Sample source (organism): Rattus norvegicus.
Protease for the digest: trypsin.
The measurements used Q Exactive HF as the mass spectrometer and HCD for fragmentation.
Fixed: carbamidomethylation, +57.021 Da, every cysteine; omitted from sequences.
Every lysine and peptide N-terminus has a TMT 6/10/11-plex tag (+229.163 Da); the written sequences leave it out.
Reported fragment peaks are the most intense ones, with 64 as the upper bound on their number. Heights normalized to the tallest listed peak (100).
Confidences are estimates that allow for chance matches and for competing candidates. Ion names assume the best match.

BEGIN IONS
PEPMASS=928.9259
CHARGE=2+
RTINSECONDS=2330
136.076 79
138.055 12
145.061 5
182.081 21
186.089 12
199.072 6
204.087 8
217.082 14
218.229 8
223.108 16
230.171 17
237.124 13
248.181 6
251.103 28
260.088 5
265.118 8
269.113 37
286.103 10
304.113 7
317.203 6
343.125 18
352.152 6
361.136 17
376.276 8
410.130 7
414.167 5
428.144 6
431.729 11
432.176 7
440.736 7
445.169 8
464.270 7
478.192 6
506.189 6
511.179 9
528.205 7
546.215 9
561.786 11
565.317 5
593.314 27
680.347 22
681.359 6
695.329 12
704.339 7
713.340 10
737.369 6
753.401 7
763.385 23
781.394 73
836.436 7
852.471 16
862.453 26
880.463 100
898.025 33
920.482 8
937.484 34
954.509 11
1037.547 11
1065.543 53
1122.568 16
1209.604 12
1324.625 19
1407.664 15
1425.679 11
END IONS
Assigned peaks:
ion	m/z
b6	880.463
immonium Y	136.076
b5	781.394
b8	1065.543
y2	269.113
b7	937.484
y2-H2O	251.103
b3	593.314
b6-H2O	862.453
b5-H2O	763.385
b4	680.347
y1	182.081
b11	1324.625
internal GSDT	361.136
whole tag	230.171
b9	1122.568
a6	852.471
b12-H2O	1407.664
internal ES	217.082
internal TY-CO	237.124
b10	1209.604
internal GQ	186.089
a8	1037.547
b12	1425.679
internal SDT-H2O	286.103
internal TY	265.118
b2	464.270
internal SDT	304.113
a5	753.401
y3	432.176
internal TYS	352.152
b1	317.203
internal ES-H2O	199.072
a3	565.317
y3-H2O	414.167
internal GSD	260.088
internal GS	145.061
Peptide candidates:
#1 SFESTVGQGSDTYSY, 99%
PTMs: only the fixed ones
Monoisotopic mass: 1855.8315 Da
Explained intensity: 75%
Cleavages seen: 14 of 14
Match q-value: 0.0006
Protein match: Cation-dependent mannose-6-phosphate receptor (M6pr, Q6AY20)
Position in protein: 60-74
Precursor neutral mass: 1855.837 Da
Peptide ends: one end was not made by the enzyme
Order not shown by the fragments: none